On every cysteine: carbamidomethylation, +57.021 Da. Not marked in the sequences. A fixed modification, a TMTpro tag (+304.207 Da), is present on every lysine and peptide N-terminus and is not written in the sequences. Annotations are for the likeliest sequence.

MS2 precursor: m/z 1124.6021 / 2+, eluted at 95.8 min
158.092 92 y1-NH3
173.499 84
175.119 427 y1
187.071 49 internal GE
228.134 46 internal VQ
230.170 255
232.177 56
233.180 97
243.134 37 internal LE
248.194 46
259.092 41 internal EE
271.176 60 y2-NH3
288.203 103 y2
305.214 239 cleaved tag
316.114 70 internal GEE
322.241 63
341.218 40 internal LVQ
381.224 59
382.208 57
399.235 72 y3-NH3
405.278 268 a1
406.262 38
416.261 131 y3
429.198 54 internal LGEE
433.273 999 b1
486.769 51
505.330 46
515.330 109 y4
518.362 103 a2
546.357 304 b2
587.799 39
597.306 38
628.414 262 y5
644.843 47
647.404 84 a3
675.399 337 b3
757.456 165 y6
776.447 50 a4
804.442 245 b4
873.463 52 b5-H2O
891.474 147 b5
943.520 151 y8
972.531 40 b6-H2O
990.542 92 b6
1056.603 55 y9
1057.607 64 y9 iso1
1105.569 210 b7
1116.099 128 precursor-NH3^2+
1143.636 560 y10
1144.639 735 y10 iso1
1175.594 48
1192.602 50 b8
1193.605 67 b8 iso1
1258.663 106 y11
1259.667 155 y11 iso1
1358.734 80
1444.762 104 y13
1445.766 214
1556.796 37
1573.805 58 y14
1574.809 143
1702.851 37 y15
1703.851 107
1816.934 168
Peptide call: QLEESVDSLGEELVQLR
Confidence in the match: secure, 99%
Runners-up: n/a
PTMs: only the fixed ones
Formula: C90[13C]7H163N23[15N]2O35
Calculated mass: 2247.1919 Da
Precursor mass error: -1.0 ppm
Cleavages seen: 15 of 16
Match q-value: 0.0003
From protein: Kinesin-1 heavy chain (Kif5b, Q2PQA9)
Protein positions: 659-675
Organism: Rattus norvegicus

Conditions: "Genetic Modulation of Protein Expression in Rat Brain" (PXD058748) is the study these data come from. The sample was obtained from Rattus norvegicus. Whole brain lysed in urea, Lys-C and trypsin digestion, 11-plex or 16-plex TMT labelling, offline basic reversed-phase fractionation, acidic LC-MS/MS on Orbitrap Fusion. Sample details: material: whole brain. The digest was prepared with trypsin. For these measurements the instrument was Orbitrap Fusion and fragmentation was done by HCD.